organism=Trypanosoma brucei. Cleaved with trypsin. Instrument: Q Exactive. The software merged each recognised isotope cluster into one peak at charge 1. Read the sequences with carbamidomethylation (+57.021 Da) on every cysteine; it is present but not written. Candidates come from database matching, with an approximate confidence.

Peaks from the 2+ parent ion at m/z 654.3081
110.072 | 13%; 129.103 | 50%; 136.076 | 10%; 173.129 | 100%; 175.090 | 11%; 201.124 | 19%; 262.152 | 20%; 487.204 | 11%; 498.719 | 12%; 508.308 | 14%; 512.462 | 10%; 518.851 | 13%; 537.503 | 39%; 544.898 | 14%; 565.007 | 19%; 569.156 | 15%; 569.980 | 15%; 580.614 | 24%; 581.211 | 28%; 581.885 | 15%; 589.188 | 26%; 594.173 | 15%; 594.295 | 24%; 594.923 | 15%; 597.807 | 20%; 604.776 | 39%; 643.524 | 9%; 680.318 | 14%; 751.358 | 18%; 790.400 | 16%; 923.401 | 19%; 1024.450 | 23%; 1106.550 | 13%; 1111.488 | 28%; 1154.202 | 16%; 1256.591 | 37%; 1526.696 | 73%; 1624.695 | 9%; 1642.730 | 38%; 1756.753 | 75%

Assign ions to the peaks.
ion	m/z
y2	262.152
y12++	604.776
y6	680.318
y7	751.358
y9	923.401
y10	1024.450
y11	1111.488

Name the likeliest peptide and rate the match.
VPSTGDASTETSR
Probability correct: 0.99

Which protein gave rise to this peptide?
Uncharacterized protein (Tb03.26J7.870, Q580J1), residues 529 to 541.

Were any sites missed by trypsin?
The peptide contains none.

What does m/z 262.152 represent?
m/z 262.152: y2, the last 2 residues (SR), charge 1+.

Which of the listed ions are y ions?
y2, y6, y7, y9, y10, y11 and y12.